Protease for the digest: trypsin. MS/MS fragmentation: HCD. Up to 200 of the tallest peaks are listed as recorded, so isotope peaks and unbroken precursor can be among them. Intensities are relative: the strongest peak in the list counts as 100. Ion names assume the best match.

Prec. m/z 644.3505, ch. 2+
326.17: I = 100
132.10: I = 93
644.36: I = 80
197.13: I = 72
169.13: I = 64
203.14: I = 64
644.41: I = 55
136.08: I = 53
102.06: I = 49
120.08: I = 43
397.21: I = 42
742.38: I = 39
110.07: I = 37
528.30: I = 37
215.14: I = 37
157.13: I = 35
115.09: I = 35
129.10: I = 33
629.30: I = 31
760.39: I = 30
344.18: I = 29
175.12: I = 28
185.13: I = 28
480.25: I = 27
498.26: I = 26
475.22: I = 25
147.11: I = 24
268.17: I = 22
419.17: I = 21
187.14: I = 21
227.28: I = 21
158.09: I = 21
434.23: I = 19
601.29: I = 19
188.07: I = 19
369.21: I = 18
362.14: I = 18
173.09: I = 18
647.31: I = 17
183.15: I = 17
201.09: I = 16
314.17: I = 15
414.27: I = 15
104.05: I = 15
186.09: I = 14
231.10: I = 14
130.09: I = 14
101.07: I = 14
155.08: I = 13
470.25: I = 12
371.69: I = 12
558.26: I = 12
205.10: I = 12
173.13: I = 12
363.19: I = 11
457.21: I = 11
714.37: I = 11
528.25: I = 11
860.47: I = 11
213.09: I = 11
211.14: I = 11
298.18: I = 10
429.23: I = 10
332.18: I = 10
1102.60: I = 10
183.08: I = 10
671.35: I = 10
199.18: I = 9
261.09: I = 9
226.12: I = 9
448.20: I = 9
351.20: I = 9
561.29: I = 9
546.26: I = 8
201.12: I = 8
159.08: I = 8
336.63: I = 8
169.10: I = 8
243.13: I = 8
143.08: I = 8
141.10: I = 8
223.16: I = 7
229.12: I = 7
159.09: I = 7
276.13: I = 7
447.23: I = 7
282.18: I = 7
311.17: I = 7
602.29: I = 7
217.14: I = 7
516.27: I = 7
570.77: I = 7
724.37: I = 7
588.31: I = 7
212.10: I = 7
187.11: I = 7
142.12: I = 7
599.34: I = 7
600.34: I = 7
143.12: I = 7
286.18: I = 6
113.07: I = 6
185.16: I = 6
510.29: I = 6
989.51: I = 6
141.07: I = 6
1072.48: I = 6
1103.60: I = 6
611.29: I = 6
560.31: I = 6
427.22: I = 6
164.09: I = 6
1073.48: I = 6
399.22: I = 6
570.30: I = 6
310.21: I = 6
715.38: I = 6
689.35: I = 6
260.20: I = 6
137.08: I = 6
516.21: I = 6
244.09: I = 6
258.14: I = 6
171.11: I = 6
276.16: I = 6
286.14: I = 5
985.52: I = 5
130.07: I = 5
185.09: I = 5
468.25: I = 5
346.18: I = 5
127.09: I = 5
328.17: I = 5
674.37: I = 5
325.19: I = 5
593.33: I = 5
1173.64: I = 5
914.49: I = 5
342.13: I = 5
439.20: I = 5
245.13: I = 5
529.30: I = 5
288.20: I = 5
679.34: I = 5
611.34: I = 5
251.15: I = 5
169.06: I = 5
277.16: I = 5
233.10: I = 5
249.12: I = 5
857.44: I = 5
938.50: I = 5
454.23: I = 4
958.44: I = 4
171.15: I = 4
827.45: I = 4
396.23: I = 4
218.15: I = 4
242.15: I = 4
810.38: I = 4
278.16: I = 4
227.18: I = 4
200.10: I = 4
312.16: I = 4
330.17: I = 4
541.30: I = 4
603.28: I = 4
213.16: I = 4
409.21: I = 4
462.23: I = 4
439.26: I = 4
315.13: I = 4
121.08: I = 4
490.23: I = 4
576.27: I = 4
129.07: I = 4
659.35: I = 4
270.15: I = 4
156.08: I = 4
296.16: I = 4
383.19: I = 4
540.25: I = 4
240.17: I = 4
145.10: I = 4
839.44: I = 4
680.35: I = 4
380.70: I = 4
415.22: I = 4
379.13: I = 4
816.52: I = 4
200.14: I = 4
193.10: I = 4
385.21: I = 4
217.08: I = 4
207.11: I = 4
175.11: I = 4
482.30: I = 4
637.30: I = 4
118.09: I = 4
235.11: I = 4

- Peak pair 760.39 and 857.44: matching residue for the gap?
  The spacing comes out at 97.05. That corresponds to proline (P), residue mass 97.05.

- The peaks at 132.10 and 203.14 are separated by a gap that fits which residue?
  Here the gap is 71.04, a match for alanine (A) with its residue mass of 71.04.

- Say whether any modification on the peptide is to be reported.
  Modifications to report: none.

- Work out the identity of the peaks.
  132.10  y(1) +L
203.14  y(2) +A
332.18  y(3) +E
528.30  y(5) +PV
599.34  y(6) +A
215.14  b(2) +LT
344.18  b(3) +E
475.22  b(4) +M
588.31  b(5) +I
689.35  b(6) +T
760.39  b(7) +A
857.44  b(8) +P
185.13  y(2)-H2O
314.17  y(3)-H2O
510.29  y(5)-H2O
197.13  b(2)-H2O
326.17  b(3)-H2O
457.21  b(4)-H2O
570.30  b(5)-H2O
671.35  b(6)-H2O
742.38  b(7)-H2O
839.44  b(8)-H2O
938.50  b(9)-H2O
187.14  a(2)
447.23  a(4)
560.31  a(5)
268.17  internal APV
270.15  internal TAP
286.18  internal ITA
328.17  internal MIT-H2O
346.18  internal MIT
362.14  internal TEM
369.21  internal TAPV
397.21  internal APVE
102.06  Imm-E
104.05  Imm-M

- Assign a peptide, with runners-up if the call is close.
  LTEMITAPVEAL, 99%

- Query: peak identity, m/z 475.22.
  It is b(4) at m/z 475.22: the first 4 residues (LTEM), charge 1+.

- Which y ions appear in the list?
  y1, y2, y3, y5 and y6.